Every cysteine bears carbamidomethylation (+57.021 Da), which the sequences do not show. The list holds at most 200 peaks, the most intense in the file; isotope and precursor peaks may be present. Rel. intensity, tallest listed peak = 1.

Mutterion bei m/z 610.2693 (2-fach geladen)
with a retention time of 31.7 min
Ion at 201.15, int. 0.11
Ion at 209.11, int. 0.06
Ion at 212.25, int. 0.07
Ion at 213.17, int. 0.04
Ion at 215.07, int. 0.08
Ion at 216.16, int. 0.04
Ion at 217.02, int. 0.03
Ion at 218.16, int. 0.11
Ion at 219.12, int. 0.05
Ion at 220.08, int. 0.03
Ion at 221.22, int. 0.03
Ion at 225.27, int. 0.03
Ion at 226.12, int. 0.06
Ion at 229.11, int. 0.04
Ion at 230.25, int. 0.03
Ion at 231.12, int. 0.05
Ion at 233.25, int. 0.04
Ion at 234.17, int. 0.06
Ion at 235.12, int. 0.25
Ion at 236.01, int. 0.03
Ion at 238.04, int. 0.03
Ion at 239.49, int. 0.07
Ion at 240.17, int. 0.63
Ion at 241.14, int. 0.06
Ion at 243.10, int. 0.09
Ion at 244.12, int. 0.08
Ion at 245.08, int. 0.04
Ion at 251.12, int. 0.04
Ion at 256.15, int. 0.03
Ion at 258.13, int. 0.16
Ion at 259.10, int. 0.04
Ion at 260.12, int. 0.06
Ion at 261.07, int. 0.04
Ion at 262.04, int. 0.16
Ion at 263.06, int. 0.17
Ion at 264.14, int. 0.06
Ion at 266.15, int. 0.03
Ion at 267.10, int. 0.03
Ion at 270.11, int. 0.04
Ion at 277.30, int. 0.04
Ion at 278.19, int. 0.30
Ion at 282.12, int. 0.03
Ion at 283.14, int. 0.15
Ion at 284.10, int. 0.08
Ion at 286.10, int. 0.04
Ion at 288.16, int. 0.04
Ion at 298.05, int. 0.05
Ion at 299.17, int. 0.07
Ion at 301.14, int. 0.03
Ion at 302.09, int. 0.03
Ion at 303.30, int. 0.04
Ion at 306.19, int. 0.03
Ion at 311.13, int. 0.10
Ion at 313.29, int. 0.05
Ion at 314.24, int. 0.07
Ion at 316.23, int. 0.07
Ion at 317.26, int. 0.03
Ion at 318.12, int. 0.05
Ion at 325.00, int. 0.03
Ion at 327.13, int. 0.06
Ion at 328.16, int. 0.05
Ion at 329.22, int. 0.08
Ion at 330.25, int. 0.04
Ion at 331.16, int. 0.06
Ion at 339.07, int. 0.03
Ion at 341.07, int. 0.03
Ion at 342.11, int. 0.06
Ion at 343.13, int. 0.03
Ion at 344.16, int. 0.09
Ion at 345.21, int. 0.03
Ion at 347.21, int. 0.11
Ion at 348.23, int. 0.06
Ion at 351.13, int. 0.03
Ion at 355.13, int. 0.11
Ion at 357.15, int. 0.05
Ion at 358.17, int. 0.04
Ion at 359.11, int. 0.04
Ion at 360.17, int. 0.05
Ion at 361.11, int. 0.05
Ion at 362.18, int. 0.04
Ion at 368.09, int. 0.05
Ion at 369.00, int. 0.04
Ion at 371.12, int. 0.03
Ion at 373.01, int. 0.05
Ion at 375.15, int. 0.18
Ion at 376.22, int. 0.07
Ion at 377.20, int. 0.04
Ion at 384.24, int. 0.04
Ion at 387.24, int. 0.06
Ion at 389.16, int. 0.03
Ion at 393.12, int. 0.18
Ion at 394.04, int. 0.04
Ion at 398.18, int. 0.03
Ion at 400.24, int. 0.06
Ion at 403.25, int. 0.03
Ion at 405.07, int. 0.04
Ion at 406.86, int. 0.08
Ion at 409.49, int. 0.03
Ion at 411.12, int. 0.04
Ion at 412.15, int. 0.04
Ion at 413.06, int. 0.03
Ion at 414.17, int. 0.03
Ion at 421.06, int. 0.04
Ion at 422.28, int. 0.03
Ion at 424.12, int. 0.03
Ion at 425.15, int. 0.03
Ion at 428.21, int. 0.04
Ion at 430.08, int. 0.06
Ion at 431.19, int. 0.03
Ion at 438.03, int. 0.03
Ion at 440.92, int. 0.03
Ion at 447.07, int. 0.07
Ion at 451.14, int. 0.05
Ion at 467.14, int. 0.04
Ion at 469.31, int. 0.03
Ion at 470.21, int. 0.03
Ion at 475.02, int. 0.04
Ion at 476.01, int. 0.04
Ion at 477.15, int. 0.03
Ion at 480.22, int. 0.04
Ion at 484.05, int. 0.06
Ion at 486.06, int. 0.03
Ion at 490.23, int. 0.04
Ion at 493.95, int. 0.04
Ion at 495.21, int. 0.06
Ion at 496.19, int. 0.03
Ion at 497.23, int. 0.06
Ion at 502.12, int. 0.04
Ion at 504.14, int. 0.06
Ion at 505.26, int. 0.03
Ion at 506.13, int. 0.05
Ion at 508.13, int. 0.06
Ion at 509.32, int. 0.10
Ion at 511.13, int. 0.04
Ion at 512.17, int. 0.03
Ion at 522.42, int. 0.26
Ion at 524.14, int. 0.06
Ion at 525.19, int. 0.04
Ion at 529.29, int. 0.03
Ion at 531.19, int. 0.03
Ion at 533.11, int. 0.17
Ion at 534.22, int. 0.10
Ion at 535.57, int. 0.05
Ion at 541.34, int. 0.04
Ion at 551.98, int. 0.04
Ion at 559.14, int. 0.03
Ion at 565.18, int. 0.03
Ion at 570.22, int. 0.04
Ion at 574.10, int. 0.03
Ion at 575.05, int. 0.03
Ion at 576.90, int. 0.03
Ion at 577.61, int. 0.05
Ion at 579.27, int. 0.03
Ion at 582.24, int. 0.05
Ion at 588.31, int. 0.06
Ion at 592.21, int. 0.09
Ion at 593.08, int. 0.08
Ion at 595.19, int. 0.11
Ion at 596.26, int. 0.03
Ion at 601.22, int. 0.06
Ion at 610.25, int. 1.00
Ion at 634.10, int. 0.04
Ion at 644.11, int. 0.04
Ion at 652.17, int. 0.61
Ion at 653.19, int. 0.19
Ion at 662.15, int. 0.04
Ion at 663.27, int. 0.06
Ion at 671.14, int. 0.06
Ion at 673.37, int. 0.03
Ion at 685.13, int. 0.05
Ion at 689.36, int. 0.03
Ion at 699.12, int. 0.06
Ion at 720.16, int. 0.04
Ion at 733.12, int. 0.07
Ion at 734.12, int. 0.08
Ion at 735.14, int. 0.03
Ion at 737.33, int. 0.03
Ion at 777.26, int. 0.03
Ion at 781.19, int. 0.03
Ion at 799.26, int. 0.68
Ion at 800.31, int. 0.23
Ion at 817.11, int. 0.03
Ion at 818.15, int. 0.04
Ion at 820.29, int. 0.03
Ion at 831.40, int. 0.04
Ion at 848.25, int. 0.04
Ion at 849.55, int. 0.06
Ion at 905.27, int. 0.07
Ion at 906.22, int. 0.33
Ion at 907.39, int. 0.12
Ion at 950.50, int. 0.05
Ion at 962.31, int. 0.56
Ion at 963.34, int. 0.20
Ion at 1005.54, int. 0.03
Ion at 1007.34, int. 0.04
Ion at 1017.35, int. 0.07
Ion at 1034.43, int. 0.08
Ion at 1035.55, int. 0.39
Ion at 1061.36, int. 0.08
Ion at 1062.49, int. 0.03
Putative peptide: GTVYFGSDDMK
Match probability: 99%
Modifications: none
Formula: C53H78N12O19S
Precursor error: +1.1 ppm
Bonds covered: 8 of 10
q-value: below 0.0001
Observed mass: 1218.524 Da
Peak annotations: 240.17 (b3-H2O) | 258.13 (b3) | 260.12 (y2-H2O) | 278.19 (y2) | 375.15 (y3-H2O) | 393.12 (y3) | 394.04 (y3 M+1) | 400.24 (y7(2+)) | 508.13 (y4) | 595.19 (y5) | 596.26 (y5 M+1) | 601.22 (precursor-H2O(2+)) | 652.17 (y6) | 653.19 (y6 M+1) | 799.26 (y7) | 800.31 (y7 M+1) | 962.31 (y8) | 963.34 (y8 M+1) | 1061.36 (y9) | 1062.49 (y9 M+1)

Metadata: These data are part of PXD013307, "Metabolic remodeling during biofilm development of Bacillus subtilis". Sampled organism(s): Bacillus subtilis subsp. subtilis NCIB 3610 = ATCC 6051 = DSM 10. Recorded for this sample: strain: NCIB 3610; material: pellicle biofilm cells; time: 28 h. The peptides come from proteins digested with trypsin. The data were collected using HCD fragmentation. Fragment tolerance: 0.5 m/z.